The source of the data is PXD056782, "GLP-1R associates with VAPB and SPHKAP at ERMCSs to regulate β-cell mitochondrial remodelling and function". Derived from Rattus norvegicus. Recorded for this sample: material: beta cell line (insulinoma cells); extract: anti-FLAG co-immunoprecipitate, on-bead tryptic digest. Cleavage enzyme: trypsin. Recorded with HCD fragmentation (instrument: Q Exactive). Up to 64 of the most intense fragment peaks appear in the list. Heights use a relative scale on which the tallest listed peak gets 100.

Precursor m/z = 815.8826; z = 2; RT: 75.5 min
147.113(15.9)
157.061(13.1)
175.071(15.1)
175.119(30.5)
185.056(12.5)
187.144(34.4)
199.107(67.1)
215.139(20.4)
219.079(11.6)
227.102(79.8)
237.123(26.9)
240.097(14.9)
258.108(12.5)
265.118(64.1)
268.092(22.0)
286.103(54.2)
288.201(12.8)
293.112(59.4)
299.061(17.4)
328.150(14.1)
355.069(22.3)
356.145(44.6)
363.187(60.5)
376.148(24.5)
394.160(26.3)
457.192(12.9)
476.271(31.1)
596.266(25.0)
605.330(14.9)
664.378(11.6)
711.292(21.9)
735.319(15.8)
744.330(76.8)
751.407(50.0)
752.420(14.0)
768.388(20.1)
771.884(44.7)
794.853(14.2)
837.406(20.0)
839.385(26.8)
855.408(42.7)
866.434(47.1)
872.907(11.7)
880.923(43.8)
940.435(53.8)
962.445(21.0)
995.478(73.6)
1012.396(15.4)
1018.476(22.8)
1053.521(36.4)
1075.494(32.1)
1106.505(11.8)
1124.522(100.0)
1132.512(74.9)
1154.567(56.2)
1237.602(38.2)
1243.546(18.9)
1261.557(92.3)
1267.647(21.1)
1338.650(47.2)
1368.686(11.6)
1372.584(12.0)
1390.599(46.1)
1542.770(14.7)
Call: YETLEEDSNYVLR - 99%
Modified residues: none; Formula: C71H107N17O27; Error: -1.0 ppm; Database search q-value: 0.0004; From protein: Carbohydrate sulfotransferase 11 (Chst11, P69478); Location: 279-291; Organism: Rattus norvegicus; Measured neutral mass: 1629.751 Da; Residues the ladder does not order: Y1-E2, N9-V11
What each peak is:
  1124.522 y9
  995.478 y8
  265.118 a2
  293.112 b2
  751.407 y6
  1338.650 y11
  866.434 y7
  1237.602 y10
  175.119 y1
  394.160 b3
  376.148 b3-H2O
  288.201 y2
  1106.505 y9-H2O
  664.378 y5